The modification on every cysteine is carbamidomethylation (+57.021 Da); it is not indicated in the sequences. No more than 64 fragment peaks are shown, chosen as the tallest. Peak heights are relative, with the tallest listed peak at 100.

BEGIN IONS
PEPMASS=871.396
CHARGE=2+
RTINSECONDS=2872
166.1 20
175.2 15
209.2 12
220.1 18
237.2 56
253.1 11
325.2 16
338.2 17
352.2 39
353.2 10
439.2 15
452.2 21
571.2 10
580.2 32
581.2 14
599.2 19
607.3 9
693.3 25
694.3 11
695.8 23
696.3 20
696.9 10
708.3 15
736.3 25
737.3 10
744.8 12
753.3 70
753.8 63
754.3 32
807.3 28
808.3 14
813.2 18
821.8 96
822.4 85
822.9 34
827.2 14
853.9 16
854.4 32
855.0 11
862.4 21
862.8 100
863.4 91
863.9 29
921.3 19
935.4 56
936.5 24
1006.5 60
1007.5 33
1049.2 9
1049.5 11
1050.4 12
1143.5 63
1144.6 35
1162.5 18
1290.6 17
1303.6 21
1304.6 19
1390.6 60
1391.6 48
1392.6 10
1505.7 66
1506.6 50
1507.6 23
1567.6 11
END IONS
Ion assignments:
175.2: y1
209.2: a2
237.2: b2
338.2: y2
352.2: b3
353.2: b3 M+1
439.2: b4
452.2: y3
571.2: a5
580.2: y4
599.2: b5
693.3: y5
694.3: y5 M+1
695.8: y11++
708.3: a6
736.3: b6
737.3: b6 M+1
753.3: y12++
807.3: b7
808.3: b7 M+1
821.8: y13++
862.8: p-H2O++
863.4: p-NH3++
921.3: b8
935.4: y7
936.5: y7 M+1
1006.5: y8
1007.5: y8 M+1
1049.5: b9
1143.5: y9
1144.6: y9 M+1
1162.5: b10
1290.6: b11
1303.6: y10
1304.6: y10 M+1
1390.6: y11
1391.6: y11 M+1
1505.7: y12
1506.6: y12 M+1
1567.6: b13
Proposed peptide: VHDSCHANQLQNYR
Reliability: 0.99
Molecular formula: C71H108N26O24S
Intensity explained: 72%
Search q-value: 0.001
Observed mass: 1740.777 Da
Specificity: one end was not made by the enzyme

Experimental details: Source species: Mus musculus. Digestion: trypsin. Fragmentation: HCD; instrument: Orbitrap Fusion Lumos. Fragment tolerance: 0.5 m/z.